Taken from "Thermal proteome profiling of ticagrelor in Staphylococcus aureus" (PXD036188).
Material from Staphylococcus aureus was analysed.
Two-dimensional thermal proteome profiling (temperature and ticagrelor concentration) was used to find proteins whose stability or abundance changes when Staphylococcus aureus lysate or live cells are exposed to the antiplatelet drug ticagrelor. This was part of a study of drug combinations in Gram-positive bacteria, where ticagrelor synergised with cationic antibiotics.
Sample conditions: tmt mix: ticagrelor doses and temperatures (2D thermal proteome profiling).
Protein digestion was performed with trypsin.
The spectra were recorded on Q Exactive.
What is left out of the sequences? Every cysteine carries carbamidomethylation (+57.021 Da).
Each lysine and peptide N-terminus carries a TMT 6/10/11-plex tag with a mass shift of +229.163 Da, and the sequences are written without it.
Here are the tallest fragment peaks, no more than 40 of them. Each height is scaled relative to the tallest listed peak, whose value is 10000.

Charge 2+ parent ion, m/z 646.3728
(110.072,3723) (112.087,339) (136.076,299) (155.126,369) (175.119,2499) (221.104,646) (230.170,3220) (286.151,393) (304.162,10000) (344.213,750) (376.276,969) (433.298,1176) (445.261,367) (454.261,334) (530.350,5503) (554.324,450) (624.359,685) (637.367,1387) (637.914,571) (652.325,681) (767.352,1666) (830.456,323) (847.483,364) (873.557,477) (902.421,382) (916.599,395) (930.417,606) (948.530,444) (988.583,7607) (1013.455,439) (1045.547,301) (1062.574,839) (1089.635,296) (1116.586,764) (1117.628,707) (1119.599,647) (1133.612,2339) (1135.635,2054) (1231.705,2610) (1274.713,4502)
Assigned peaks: 304.162 y2, 988.583 b5, 530.350 int. TAK, 230.170 whole tag, 175.119 y1, 637.367 p-H2O++, 344.213 b1, 1117.628 b6, 873.557 b4, 948.530 y6, 286.151 y2-H2O, 445.261 b2, 847.483 y5, 112.087 Imm-R-NH3, 830.456 y5-NH3, 1089.635 a6
First choice: NTAKDER - firm, 99%
Calculated mass: 1290.7298 Da
Error: +1.0 ppm
Matched intensity: 56%
Backbone bonds with an ion: 5 of 6
Organism: Staphylococcus aureus